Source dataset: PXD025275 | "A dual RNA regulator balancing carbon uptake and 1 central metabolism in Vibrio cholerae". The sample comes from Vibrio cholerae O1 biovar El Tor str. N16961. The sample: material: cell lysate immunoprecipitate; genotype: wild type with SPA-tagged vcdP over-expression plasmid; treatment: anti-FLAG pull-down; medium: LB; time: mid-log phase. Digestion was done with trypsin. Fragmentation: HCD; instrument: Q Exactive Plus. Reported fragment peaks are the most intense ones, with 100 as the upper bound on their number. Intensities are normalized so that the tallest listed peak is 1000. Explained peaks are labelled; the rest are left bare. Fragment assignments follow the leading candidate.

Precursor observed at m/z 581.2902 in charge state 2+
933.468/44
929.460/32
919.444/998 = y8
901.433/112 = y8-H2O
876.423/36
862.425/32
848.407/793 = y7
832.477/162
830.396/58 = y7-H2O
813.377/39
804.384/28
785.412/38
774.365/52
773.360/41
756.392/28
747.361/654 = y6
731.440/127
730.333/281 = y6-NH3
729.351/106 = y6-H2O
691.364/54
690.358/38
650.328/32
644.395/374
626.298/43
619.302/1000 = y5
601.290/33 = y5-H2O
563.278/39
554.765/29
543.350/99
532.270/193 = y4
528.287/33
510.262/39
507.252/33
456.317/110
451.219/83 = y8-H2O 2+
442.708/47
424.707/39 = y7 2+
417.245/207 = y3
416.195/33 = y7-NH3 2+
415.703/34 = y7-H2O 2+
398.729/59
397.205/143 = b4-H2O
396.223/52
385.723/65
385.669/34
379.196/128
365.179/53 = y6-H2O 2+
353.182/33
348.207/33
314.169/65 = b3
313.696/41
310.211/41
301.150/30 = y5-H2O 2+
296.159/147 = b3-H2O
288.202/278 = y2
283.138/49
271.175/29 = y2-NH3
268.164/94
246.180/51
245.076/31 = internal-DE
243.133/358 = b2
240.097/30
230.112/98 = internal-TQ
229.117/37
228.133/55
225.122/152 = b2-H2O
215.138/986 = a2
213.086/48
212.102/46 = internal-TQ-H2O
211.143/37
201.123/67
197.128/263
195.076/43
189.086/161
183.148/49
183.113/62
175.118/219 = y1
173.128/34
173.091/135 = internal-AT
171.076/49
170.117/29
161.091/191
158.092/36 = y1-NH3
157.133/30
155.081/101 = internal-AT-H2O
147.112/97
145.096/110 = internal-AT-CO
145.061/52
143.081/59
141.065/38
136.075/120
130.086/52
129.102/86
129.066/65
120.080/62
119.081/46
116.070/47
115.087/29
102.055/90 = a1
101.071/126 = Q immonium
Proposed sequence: ELATQSDELR
Confidence: almost certain
Mods: none
Molecular formula: C47H80N14O20
Precursor error: -1.3 ppm
Bond coverage: 8 of 9
Protein match: Threonylcarbamoyl-AMP synthase (VC_1079, Q9KT26)
Protein positions: 251-260
Protein's organism: Vibrio cholerae
Observed mass: 1160.566 Da
Stretches of unproven order: E1-L2